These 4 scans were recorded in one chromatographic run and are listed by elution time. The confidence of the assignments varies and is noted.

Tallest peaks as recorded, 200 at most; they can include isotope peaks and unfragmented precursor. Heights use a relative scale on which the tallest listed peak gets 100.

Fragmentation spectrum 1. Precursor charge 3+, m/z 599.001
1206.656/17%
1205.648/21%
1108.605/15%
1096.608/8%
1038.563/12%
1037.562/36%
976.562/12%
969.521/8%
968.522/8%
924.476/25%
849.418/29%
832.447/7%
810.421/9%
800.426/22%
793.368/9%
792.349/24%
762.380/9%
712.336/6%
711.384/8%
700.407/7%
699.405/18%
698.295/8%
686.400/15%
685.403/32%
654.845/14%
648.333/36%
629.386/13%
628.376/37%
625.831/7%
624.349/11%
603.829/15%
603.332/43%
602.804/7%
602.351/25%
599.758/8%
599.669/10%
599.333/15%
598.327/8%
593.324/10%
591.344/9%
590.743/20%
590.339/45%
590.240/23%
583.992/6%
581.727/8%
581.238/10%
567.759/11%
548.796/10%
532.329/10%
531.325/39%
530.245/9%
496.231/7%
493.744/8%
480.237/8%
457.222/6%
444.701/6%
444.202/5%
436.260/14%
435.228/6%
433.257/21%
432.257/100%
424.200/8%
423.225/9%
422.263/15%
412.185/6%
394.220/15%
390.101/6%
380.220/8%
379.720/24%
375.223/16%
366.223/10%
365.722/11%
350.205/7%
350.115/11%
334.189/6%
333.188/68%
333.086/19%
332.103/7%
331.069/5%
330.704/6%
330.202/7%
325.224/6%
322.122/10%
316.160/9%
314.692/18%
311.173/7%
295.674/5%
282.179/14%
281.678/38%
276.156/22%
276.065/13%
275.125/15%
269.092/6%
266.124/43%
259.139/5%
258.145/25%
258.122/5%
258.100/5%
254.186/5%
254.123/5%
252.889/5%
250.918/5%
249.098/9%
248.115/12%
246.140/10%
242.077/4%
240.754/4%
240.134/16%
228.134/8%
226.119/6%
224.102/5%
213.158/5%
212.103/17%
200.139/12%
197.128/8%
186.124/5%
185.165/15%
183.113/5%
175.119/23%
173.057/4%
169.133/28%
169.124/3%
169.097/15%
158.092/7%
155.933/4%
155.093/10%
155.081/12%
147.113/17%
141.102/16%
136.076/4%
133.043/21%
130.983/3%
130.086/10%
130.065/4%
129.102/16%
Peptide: HQKPVPALN(-nh3)QPGGIVEK, probability 55% / HQKPVPALNQ(-nh3)PGGIVEK, probability 20%
Measured neutral mass: 1793.981 Da
Annotated peaks (top candidate):
147.113 y(1)
276.156 y(2)
375.223 y(3)
602.351 y(6)
699.405 y(7)
350.205 y(7)++
924.476 y(9)
1037.562 y(10)
1108.605 y(11)
1205.648 y(12)
603.332 y(12)++
266.124 b(2)
394.220 b(3)
246.140 b(4)++
590.339 b(5)
295.674 b(5)++
379.720 b(7)++
436.260 b(8)++
968.522 b(9)
548.796 b(10)++
625.831 b(12)++
129.102 y(1)-H2O
130.086 y(1)-NH3
258.145 y(2)-H2O
248.115 b(2)-H2O
249.098 b(2)-NH3
593.324 precursor-NH3+++
212.103 internal-PGG
228.134 internal-GGI
282.179 internal-PAL
325.224 internal-KPV
380.220 b(7)++ 13C
591.344 b(5) 13C
603.829 y(12)++ 13C
700.407 y(7) 13C
969.521 b(9) 13C
1038.563 y(10) 13C
1206.656 y(12) 13C

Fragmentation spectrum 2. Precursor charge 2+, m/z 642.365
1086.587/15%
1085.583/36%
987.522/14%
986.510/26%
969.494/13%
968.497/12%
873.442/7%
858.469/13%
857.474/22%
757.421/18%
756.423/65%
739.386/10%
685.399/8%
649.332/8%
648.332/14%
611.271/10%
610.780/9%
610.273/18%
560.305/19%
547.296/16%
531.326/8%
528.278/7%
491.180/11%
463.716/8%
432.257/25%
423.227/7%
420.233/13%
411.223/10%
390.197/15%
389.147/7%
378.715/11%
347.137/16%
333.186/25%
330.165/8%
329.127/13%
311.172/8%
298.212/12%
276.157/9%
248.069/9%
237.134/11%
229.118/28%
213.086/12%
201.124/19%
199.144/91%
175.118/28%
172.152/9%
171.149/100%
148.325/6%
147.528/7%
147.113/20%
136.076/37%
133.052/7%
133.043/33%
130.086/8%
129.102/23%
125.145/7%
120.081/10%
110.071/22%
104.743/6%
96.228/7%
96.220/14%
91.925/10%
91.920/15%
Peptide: unidentified
Measured neutral mass: 1282.715 Da

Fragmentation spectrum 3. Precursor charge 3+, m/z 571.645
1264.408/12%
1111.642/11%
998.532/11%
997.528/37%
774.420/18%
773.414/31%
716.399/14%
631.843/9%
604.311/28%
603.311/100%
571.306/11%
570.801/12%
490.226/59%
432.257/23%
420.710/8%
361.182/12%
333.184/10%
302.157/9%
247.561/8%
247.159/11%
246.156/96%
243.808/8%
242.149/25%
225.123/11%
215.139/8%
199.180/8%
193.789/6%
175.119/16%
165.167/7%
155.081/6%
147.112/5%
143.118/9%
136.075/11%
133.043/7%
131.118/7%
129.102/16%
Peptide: LQIKVN(deam)NEGIIEDAR, probability 45% / LQIKVNN(deam)EGIIEDAR, probability 40%
Measured neutral mass: 1711.913 Da
Annotated peaks (top candidate):
175.119 y(1)
246.156 y(2)
361.182 y(3)
490.226 y(4)
603.311 y(5)
302.157 y(5)++
716.399 y(6)
773.414 y(7)
242.149 b(2)
997.528 b(9)
225.123 b(2)-NH3
247.159 y(2) 13C
604.311 y(5) 13C
774.420 y(7) 13C
998.532 b(9) 13C

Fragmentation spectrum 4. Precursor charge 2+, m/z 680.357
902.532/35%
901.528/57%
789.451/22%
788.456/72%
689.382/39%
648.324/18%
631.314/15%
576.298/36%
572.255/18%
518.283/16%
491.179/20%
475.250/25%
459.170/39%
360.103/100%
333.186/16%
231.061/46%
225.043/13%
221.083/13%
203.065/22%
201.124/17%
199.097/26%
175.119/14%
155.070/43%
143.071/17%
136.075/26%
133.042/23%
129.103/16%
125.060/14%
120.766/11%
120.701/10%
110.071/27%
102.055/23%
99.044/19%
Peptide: DDEVIVLTGK(fo)DK, probability 80%
Measured neutral mass: 1358.699 Da
Annotated peaks:
475.250 y(4)
576.298 y(5)
689.382 y(6)
788.456 y(7)
901.528 y(8)
231.061 b(2)
360.103 b(3)
459.170 b(4)
572.255 b(5)
129.103 y(1)-H2O
203.065 a(2)
102.055 imm(E)
902.532 y(8) 13C

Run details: Protein digestion was performed with trypsin. Instrument and fragmentation method: Q Exactive, HCD.